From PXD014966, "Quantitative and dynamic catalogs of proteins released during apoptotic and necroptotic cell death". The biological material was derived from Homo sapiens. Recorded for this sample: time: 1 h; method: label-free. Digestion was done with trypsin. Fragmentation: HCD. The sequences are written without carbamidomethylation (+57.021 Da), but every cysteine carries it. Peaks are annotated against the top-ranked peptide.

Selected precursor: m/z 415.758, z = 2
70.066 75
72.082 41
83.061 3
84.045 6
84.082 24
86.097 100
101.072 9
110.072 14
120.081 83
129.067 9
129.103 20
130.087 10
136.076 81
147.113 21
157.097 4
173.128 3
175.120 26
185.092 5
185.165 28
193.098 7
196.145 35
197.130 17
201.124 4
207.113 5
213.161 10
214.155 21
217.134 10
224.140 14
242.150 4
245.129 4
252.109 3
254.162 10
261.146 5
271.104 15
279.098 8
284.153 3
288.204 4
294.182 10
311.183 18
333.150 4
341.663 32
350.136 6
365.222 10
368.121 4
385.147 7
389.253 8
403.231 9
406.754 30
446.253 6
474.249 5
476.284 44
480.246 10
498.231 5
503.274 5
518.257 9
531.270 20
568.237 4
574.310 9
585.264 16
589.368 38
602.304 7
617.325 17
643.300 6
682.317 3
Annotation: {"84.045": "imm. Q-NH3", "86.097": "imm. L/I", "101.072": "a1", "175.120": "y1", "214.155": "a2", "224.140": "b2-H2O", "242.150": "b2", "288.204": "y2", "389.253": "y3", "406.754": "precursor-H2O++", "476.284": "y4", "589.368": "y5"}
Candidate: QIISTIR [0.99]
Modified residues: none | Formula: C36H67N11O11 | Calculated mass: 829.5022 Da | Matched intensity: 28% | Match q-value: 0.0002 | Protein: Squalene synthase (FDFT1, P37268) | Taxon: Homo sapiens | Residues whose order the peaks leave open: Q1-I2
Another precursor seems to contribute: RPGYGAYDAFK (3+), giving y1 147.113, b2 254.162, y2 294.182, b3 311.183, y3 365.222, b4 474.249, y4 480.246, b5 531.270, b6 602.304